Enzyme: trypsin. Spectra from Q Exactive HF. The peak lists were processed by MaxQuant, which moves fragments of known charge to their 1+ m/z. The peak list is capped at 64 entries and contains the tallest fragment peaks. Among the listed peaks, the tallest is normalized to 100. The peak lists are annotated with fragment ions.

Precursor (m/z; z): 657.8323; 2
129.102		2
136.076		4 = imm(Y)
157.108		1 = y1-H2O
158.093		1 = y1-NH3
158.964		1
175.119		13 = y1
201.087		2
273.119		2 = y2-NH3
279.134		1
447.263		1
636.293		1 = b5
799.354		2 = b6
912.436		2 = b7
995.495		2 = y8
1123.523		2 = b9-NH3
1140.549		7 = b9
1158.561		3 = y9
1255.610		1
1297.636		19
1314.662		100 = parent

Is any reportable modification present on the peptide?
None to report.

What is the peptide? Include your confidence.
- RYAMNYLIDR, high, 99%

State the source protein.
Peptide/opine/nickel ABC uptake transporter, substrate-binding protein (NCAV_0776, A0A2K5AQR5), residues 122 to 131.

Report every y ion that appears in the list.
y1, y8 and y9.

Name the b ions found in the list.
b5, b6, b7 and b9.